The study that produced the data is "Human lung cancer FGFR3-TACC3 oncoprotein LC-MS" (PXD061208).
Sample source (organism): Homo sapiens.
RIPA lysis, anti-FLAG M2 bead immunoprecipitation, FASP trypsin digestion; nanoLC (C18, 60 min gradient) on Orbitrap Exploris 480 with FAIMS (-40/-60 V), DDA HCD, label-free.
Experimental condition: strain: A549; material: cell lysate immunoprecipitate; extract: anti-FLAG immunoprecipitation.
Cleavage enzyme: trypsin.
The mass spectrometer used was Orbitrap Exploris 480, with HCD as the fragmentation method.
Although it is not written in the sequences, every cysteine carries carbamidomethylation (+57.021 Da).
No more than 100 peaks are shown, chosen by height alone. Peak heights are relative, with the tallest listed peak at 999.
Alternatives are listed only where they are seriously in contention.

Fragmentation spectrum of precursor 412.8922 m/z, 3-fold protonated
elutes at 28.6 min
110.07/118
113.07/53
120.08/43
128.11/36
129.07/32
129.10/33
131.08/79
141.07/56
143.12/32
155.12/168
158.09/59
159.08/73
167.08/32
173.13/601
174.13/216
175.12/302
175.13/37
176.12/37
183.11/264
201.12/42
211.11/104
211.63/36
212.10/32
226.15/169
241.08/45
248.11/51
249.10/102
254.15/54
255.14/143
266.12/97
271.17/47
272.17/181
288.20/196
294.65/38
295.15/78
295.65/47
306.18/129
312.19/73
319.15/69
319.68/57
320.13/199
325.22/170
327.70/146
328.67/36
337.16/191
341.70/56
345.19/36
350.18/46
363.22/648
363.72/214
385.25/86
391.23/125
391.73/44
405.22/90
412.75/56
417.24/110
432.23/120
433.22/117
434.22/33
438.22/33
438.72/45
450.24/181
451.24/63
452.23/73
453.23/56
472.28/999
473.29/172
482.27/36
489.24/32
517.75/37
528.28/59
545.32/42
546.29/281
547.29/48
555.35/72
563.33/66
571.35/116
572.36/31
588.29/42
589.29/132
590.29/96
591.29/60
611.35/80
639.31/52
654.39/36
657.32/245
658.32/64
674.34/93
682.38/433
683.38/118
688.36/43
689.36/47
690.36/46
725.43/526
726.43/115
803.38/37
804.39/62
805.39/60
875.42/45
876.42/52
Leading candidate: QHALLQEELR, 0.99
Mods: none | Elemental formula: C53H89N17O17 | Error: -6.0 ppm | Explained intensity: 26% | Backbone bonds with an ion: 8 of 9 | Taxon: Homo sapiens | Residues whose order the peaks leave open: Q1-H2
Assigned peaks: {"110.07": "immonium H", "158.09": "y1-NH3", "175.12": "y1", "176.12": "y1 iso1", "248.11": "b2-H2O", "249.10": "b2-NH3", "266.12": "b2", "271.17": "y2-NH3", "288.20": "y2", "319.15": "b3-H2O", "320.13": "b3-NH3", "328.67": "y5-H2O(2+)", "337.16": "b3", "417.24": "y3", "432.23": "b4-H2O", "433.22": "b4-NH3", "434.22": "b4-NH3 iso1", "450.24": "b4", "528.28": "y4-H2O", "545.32": "b5-H2O", "546.29": "y4", "547.29": "y4 iso1", "563.33": "b5", "657.32": "y5-NH3", "658.32": "y5-NH3 iso1", "674.34": "y5"}